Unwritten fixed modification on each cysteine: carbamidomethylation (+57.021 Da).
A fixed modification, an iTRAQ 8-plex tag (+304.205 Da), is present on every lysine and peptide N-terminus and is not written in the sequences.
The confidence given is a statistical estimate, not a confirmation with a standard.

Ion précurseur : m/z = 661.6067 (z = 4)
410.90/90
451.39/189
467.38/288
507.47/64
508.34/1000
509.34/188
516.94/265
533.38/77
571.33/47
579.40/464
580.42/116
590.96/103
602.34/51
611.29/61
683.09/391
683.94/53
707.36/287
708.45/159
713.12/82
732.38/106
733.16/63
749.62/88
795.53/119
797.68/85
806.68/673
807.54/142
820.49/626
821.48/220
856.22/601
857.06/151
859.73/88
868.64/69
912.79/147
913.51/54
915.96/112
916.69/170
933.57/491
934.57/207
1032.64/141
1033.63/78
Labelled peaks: y1 451.39 | y2 508.34 | y3 579.40 | y4 708.45 | y5 795.53 | y9^2 590.96 | y11^2 749.62 | y12^2 806.68 | y13^2 856.22 | y14^2 912.79 | b4 707.36 | b5 820.49 | b5^2 410.90 | b6 933.57 | b7 1032.64 | b7^2 516.94 | b9^2 683.09 | b10^2 732.38 | b13^2 868.64 | y12-18^2 797.68 | y2 13C 509.34 | y3 13C 580.42 | b5 13C 821.48 | b6 13C 934.57 | b7 13C 1033.63
Call: ATDDIIVNW[Dioxidation]VNGTLSEAGK
Chance of being right: 85%
Alternative assignments: none in contention
Modified residues: dioxidation on W9
Elemental formula: C101[13C]14H187N29[15N]2O39
Calculated mass: 2642.4013 Da
Mass error: -1.4 ppm
Intensity explained: 82%
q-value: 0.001
From protein: Plastin-3 (Pls3, Q63598)
Location: 519-537
Measured neutral mass: 2642.398 Da
Order not fixed by the main ion series: A1-D4, N11-T13

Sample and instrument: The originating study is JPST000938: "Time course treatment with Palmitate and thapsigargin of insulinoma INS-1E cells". The origin of the sample is Rattus rattus. The sample: material: INS-1E insulinoma cells; strain: INS-1E. The sample was digested using trypsin. Mass spectrometer LTQ Orbitrap Velos, fragmentation CID. Fragments were measured at unit resolution, so match them within 0.5 m/z.